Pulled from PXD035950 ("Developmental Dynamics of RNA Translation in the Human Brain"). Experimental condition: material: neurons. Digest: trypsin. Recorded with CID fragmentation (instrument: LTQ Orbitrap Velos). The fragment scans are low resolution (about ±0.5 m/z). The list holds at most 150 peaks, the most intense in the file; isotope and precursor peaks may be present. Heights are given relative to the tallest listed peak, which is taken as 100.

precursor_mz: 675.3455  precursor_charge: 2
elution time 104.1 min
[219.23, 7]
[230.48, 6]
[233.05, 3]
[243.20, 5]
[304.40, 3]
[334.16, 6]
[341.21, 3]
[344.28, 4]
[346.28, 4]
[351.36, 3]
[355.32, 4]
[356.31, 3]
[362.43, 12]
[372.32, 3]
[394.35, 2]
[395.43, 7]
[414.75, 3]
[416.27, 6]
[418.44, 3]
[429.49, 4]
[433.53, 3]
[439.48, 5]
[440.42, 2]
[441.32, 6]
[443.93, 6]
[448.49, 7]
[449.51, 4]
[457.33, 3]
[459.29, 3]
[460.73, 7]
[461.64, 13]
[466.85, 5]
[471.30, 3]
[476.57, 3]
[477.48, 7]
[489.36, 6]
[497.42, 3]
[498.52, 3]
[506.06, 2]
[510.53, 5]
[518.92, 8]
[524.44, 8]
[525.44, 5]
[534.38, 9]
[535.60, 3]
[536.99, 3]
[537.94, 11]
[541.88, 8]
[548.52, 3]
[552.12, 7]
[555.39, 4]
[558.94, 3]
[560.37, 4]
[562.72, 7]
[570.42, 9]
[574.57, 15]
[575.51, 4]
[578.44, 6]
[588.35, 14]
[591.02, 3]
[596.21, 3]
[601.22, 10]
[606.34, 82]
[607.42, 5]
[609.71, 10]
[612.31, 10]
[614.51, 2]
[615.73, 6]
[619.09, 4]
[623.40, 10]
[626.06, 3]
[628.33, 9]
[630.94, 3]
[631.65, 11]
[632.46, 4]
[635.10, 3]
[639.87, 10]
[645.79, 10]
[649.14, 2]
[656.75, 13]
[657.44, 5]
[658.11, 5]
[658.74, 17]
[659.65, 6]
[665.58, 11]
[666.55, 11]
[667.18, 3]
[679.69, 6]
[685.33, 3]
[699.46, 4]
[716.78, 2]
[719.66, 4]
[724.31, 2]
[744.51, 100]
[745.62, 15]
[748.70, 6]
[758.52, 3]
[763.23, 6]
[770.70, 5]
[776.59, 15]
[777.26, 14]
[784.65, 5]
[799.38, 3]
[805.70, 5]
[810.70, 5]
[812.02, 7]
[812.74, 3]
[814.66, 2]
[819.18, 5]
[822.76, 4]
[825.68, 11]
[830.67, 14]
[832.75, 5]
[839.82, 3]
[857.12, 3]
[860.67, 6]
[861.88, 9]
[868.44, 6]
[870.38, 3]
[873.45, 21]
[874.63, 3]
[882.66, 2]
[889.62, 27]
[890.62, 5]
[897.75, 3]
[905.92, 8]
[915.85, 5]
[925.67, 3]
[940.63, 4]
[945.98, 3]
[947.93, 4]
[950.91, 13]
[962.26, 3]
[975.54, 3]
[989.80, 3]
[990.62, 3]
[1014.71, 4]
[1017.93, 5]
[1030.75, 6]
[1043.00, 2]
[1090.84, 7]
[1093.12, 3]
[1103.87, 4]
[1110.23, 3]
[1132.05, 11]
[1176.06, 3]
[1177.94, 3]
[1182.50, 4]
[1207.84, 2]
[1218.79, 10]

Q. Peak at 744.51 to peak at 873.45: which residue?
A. Gap 128.94: glutamate (E), residue mass 129.04.

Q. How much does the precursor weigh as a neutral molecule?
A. The neutral mass is 1348.676 Da, from (m/z − 1.00728) × 2.

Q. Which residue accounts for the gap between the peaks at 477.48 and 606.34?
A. The residue matching the gap of 128.86 is glutamate (E), residue mass 129.04.

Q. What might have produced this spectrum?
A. FVDVLGLEEESL
Reliability: secure, 99%

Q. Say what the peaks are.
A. 477.48 y4, 606.34 y5, 776.59 y7, 889.62 y8, 362.43 b3, 461.64 b4, 574.57 b5, 631.65 b6, 744.51 b7, 873.45 b8, 1218.79 b11, 575.51 b5+i, 607.42 y5+i, 632.46 b6+i, 745.62 b7+i, 874.63 b8+i, 890.62 y8+i

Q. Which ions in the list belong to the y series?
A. y4, y5, y7 and y8.

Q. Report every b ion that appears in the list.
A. b3, b4, b5, b6, b7, b8 and b11.